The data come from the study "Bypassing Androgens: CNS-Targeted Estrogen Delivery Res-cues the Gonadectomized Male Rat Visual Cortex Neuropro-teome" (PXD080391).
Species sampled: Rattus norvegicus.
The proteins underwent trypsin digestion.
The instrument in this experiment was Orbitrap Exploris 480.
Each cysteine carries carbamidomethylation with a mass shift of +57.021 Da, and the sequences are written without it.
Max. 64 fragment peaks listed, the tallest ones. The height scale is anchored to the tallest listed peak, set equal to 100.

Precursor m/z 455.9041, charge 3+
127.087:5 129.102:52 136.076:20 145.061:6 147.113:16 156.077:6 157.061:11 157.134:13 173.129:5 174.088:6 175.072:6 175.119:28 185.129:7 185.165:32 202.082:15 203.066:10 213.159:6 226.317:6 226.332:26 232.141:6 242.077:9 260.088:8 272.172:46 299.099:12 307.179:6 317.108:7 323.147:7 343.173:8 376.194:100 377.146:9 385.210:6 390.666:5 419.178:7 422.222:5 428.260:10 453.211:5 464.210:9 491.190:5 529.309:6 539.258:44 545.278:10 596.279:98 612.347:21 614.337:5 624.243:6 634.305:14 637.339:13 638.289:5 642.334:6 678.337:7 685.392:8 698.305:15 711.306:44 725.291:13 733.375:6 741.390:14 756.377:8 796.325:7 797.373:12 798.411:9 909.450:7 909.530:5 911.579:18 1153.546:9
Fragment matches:
175.119	y1
185.165	a2
213.159	b2
614.337	y6-CH4SO
678.337	y6
1153.546	y10
Proposed sequence: VISMEKGGNM[+15.9949]KR
Probability correct: 85%
Alternative assignments: none
Molecular formula: C55H100N18O18S2
Share of listed intensity explained: 9%
Cleavages seen: 3 of 11
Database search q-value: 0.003
Order not fixed by the main ion series: V1-I2, S3-K6, G7-K11
Further peaks fit a co-eluting peptide: GGSDGYGSGR (2+, m/z 456.69): b3 202.082, y2 232.141, b4 317.108, y4 376.194, y5 539.258, y6 596.279, y7 711.306